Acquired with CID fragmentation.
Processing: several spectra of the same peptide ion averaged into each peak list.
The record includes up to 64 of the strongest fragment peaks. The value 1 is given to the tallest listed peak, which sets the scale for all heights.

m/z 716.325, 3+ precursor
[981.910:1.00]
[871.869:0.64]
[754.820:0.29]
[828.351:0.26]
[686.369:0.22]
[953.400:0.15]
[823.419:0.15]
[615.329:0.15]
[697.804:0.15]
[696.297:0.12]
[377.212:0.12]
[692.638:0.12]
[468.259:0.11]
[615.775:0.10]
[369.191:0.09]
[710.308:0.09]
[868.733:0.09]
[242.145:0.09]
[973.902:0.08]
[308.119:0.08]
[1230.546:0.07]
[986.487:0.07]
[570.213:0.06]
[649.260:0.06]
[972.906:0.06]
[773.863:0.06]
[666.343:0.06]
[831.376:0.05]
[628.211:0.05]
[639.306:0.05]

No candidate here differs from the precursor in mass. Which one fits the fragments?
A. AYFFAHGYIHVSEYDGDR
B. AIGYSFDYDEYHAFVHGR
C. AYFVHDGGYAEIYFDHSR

The answer is B, AIGYSFDYDEYHAFVHGR.

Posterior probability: 99%
Interpreted peaks: {"981.91": "y16++", "871.87": "y14++", "754.82": "y12++", "828.35": "y13++", "686.37": "y6", "953.40": "y15++", "823.42": "y7", "615.33": "y5", "692.64": "y17+++", "468.26": "y4", "615.78": "y10++", "369.19": "y3", "710.31": "precursor-H2O+++", "242.15": "b3", "308.12": "int. GYS", "1230.55": "y10", "986.49": "y8", "972.91": "y16-H2O++", "639.31": "b6"}